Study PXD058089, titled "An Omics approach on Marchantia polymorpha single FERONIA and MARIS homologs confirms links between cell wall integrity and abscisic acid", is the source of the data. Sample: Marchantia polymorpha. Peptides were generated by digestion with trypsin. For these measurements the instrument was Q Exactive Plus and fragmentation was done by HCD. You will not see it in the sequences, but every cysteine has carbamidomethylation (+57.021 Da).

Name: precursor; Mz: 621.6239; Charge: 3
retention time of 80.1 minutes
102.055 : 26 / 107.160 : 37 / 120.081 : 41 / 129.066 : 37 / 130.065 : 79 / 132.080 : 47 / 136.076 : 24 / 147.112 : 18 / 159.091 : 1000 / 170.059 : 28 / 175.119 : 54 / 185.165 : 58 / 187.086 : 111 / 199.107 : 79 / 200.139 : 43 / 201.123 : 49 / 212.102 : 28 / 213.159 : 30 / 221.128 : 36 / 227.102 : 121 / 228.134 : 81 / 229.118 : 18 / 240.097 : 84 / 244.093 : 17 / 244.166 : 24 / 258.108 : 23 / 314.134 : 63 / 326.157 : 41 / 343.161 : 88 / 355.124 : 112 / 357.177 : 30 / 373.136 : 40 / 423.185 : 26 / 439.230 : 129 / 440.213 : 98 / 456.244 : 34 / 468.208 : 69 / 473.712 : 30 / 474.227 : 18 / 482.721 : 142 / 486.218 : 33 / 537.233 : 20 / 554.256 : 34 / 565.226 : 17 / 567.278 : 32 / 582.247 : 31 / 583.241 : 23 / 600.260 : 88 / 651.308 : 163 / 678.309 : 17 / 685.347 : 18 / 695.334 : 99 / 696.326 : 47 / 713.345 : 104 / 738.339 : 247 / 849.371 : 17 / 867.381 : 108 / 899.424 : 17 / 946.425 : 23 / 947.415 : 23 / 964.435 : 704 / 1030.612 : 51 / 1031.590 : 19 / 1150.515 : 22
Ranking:
1) EQDINIWPESPDTYR - near certain, 99%
Mods: none | Molecular formula: C82H119N21O29 | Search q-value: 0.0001 | Source protein: Fe2OG dioxygenase domain-containing protein (AXG93_4689s1130, A0A176WKE4) | Protein's organism: Marchantia polymorpha | Precursor neutral mass: 1861.850 Da | Order taken from the database: E1-Q2, T13-Y14
Explained peaks:
102.055 : 26 <a1> / 107.160 : 37 <?> / 120.081 : 41 <?> / 129.066 : 37 <?> / 130.065 : 79 <?> / 132.080 : 47 <?> / 136.076 : 24 <imm Y> / 147.112 : 18 <?> / 159.091 : 1000 <imm W> / 170.059 : 28 <?> / 175.119 : 54 <y1> / 185.165 : 58 <?> / 187.086 : 111 <?> / 199.107 : 79 <internal-PE-CO> / 200.139 : 43 <internal-IN-CO> / 201.123 : 49 <internal-DI-CO> / 212.102 : 28 <?> / 213.159 : 30 <?> / 221.128 : 36 <?> / 227.102 : 121 <internal-PE> / 228.134 : 81 <internal-IN> / 229.118 : 18 <internal-DI> / 240.097 : 84 <b2-H2O> / 244.093 : 17 <internal-QD> / 244.166 : 24 <?> / 258.108 : 23 <b2> / 314.134 : 63 <internal-PES> / 326.157 : 41 <y5^2+> / 343.161 : 88 <internal-DIN> / 355.124 : 112 <b3-H2O> / 357.177 : 30 <internal-QDI> / 373.136 : 40 <b3> / 423.185 : 26 <?> / 439.230 : 129 <y3> / 440.213 : 98 <?> / 456.244 : 34 <internal-DINI> / 468.208 : 69 <b4-H2O> / 473.712 : 30 <y8-H2O^2+> / 474.227 : 18 <?> / 482.721 : 142 <y8^2+> / 486.218 : 33 <b4> / 537.233 : 20 <y4-NH3> / 554.256 : 34 <y4> / 565.226 : 17 <?> / 567.278 : 32 <?> / 582.247 : 31 <b5-H2O> / 583.241 : 23 <b5-NH3> / 600.260 : 88 <b5> / 651.308 : 163 <y5> / 678.309 : 17 <?> / 685.347 : 18 <a6> / 695.334 : 99 <b6-H2O> / 696.326 : 47 <?> / 713.345 : 104 <b6> / 738.339 : 247 <y6> / 849.371 : 17 <y7-H2O> / 867.381 : 108 <y7> / 899.424 : 17 <b7> / 946.425 : 23 <y8-H2O> / 947.415 : 23 <y8-NH3> / 964.435 : 704 <y8> / 1030.612 : 51 <?> / 1031.590 : 19 <?> / 1150.515 : 22 <y9>